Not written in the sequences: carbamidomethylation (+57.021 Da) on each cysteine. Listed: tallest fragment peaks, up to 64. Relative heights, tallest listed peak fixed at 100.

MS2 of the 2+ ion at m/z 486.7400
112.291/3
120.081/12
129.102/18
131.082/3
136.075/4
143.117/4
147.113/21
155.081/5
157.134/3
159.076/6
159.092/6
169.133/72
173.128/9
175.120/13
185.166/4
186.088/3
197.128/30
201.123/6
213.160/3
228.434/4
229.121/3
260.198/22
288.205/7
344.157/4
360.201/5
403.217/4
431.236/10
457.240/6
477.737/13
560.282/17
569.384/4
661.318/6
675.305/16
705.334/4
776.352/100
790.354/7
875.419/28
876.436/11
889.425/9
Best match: PVTDEAGQR
Probability: 99%
Error: -1.8 ppm; Matched intensity: 64%; Cleavages seen: 7 of 8; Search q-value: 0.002; From protein: Sideroflexin-3 (Sfxn3, Q9JHY2); Protein positions: 205-213; Taxon: Rattus norvegicus; Precursor neutral mass: 971.465 Da; Specificity: one end was not made by the enzyme; Order not fixed by the main ion series: G7-Q8
Marked peaks: 169.133 -> a2, 173.128 -> int VT-28, 175.120 -> y1, 186.088 -> int GQ, 197.128 -> b2, 201.123 -> int VT, 360.201 -> y3, 431.236 -> y4, 477.737 -> precursor-18^2, 560.282 -> y5, 675.305 -> y6, 776.352 -> y7, 875.419 -> y8

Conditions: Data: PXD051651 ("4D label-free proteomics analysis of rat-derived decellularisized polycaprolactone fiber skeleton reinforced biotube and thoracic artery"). Sample: Rattus norvegicus. Decellularized scaffolds trypsin-digested; peptides separated on EASY-nLC 1000 nano-UHPLC, NSI ionization, analysed label-free (4D) on Orbitrap Exploris 480. Experimental condition: material: decellularized polycaprolactone fiber reinforced biotube. Cleaved with trypsin. Fragmentation: HCD.